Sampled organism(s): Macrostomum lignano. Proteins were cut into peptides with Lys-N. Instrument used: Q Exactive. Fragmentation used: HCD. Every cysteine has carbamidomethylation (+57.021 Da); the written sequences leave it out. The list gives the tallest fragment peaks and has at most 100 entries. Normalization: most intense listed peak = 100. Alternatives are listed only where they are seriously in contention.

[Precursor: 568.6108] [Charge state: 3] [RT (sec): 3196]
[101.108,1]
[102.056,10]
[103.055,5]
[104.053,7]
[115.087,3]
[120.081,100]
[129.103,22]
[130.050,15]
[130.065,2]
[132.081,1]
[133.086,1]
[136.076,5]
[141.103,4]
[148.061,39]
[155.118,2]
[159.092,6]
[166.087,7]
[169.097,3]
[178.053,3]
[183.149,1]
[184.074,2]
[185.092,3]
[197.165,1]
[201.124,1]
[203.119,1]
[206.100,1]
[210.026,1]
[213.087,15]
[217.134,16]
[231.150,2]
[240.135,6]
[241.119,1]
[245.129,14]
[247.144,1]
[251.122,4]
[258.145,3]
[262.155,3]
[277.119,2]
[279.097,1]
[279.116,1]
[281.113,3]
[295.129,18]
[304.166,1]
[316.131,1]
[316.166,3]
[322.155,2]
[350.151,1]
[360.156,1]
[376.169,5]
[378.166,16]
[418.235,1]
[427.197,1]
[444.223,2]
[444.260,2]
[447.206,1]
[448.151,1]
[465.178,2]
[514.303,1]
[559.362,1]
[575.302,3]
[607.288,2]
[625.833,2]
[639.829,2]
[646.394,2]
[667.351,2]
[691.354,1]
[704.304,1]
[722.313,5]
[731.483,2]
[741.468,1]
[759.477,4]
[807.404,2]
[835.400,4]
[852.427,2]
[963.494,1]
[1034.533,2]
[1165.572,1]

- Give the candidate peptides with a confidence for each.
  #1 KEWYDIKAPFMFE (confidence 0.99)

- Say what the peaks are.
  m/z 120.081: immonium F
m/z 148.061: y1
m/z 295.129: y2
m/z 217.134: int PF-CO
m/z 130.050: y1-H2O
m/z 245.129: int PF
m/z 102.056: immonium E
m/z 104.053: immonium M
m/z 159.092: immonium W
m/z 240.135: b2-H2O
m/z 136.076: immonium Y
m/z 722.313: b5
m/z 376.169: int PFM
m/z 835.400: b6
m/z 251.122: int FM-CO
m/z 141.103: int AP-CO
m/z 258.145: b2
m/z 169.097: int AP
m/z 316.166: int APF
m/z 444.223: b3
m/z 277.119: y2-H2O
m/z 465.178: int WYD
m/z 639.829: b10++
m/z 607.288: b4
m/z 322.155: int WY-CO
m/z 807.404: a6
m/z 444.260: int KAPF
m/z 1034.533: b8
m/z 447.206: int APFM
m/z 963.494: b7
m/z 316.131: int EW
m/z 101.108: a1
m/z 279.097: int YD
m/z 704.304: b5-H2O
m/z 350.151: int WY
m/z 279.116: int FM
m/z 241.119: b2-NH3
m/z 427.197: b3-NH3

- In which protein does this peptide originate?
  40S ribosomal protein S3a (BOX15_Mlig032962g1, A0A267GAM0), residues 27 to 39 (not unique: other genes encoding it, 1).